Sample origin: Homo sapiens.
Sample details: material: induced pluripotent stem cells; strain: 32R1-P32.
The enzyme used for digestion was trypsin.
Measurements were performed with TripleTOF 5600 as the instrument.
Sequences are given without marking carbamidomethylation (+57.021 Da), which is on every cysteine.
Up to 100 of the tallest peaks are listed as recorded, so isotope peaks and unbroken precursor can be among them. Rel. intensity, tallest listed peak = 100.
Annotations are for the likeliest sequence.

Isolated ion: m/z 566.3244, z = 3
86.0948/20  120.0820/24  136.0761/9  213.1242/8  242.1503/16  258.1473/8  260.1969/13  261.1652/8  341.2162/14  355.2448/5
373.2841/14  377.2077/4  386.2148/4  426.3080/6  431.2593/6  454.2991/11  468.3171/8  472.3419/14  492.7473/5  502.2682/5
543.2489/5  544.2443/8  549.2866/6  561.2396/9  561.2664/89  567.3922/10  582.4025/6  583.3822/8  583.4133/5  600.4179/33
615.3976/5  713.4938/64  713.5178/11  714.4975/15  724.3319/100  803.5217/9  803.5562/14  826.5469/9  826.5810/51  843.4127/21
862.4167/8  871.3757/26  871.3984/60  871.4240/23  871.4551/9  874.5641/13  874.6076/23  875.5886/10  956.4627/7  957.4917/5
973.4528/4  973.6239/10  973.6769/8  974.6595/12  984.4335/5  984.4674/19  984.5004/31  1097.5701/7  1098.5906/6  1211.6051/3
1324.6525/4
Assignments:
m/z 260.20: y2
m/z 373.28: y3
m/z 600.42: y5
m/z 713.49: y6
m/z 826.58: y7
m/z 561.27: b5
m/z 724.33: b6
m/z 871.40: b7
m/z 984.47: b8
m/z 492.75: b8^2
m/z 1097.57: b9
m/z 549.29: b9^2
m/z 583.38: y5-NH3
m/z 543.25: b5-H2O
m/z 544.24: b5-NH3
m/z 242.15: int(LQ)
m/z 86.09: immonium L/I
m/z 120.08: immonium F
m/z 136.08: immonium Y
m/z 714.50: y6+i
Call: RTTSDYFLLQVLLK 0.99
Precursor mass error: -2.7 ppm | Share of listed intensity explained: 58% | Bonds covered: 7 of 13 | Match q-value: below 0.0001 | Protein: SUMO-activating enzyme subunit 1 (SAE1, Q9UBE0) | Location: 235-248 | Residues whose order the peaks leave open: R1-D5, Q10-V11, L13-K14